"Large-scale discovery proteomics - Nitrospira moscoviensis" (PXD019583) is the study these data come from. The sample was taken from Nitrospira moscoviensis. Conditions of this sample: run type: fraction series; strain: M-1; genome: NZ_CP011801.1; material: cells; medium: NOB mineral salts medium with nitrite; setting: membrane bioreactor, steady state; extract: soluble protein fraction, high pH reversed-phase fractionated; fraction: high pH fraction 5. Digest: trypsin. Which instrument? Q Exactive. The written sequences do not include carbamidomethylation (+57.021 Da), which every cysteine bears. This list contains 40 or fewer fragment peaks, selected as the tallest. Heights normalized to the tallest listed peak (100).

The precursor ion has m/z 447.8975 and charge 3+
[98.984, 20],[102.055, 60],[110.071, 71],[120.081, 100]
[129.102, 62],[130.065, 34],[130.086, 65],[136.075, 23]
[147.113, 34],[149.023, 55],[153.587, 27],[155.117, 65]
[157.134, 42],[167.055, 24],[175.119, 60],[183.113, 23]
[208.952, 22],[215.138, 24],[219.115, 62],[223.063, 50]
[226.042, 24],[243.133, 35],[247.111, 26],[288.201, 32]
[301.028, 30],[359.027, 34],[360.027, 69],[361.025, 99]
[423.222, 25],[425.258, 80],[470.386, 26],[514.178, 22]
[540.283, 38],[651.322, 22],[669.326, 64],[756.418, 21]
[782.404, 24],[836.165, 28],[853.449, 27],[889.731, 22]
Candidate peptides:
#1 M(ox)VLEAIEDHLR: 0.99
Molecular formula: C57H96N16O19S
Calculated monoisotopic mass: 1340.6758 Da
Precursor mass error: -3.8 ppm
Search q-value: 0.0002
From protein: DUF262 domain-containing protein (NITMOv2_3340, A0A0K2GFJ8)
Location: 473-483
Peak assignments: 175.119 -> y1; 288.201 -> y2; 425.258 -> y3; 540.283 -> y4; 669.326 -> y5; 782.404 -> y6; 853.449 -> y7; 247.111 -> b2; 651.322 -> y5-H2O; 183.113 -> b2-CH4SO; 219.115 -> a2; 102.055 -> imm E; 110.071 -> imm H